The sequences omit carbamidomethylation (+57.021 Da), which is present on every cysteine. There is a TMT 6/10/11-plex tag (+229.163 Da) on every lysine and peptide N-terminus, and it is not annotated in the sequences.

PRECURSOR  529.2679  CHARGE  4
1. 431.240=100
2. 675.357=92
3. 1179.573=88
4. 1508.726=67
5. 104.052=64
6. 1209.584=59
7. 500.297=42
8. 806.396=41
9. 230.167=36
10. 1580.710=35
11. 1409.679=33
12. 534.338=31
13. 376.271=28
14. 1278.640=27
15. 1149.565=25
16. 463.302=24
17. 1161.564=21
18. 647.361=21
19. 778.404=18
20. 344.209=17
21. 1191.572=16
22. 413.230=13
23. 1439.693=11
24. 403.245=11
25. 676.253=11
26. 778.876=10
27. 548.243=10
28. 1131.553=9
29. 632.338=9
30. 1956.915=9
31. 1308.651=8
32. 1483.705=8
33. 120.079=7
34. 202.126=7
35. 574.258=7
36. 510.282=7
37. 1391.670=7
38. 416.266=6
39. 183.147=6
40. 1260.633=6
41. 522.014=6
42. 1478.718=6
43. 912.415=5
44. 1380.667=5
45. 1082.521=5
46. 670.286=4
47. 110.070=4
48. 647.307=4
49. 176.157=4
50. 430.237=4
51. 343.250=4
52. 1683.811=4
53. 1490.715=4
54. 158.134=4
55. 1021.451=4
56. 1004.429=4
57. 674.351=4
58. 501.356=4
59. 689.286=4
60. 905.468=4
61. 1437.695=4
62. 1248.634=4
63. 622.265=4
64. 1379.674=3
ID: NSPFMVPISPAGDASK + a calcium ion in place of two protons (+37.947 Da) (site open)
Confidence: 90%
Neutral mass: 2113.042 Da
Interpreted peaks: 104.052 -> M immonium | 120.079 -> F immonium | 230.167 -> whole tag | 344.209 -> b1 | 376.271 -> y1 | 403.245 -> a2 | 413.230 -> b2-H2O | 431.240 -> b2 | 463.302 -> y2 | 500.297 -> a3 | 510.282 -> b3-H2O | 534.338 -> y3 | 647.361 -> a4 | 670.286 -> y4-NH3 | 675.357 -> b4 | 778.404 -> a5 | 806.396 -> b5 | 905.468 -> b6 | 912.415 -> y7 | 1191.572 -> y10-H2O | 1209.584 -> y10 | 1308.651 -> y11 | 1439.693 -> y12 | 1580.710 -> b13 | 1683.811 -> y14

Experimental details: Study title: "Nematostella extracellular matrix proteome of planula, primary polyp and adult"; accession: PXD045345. Origin (species): Nematostella vectensis. Sample details: material: decellularized mesoglea (extracellular matrix). The digestion used trypsin. Mass spectrometer: Q Exactive.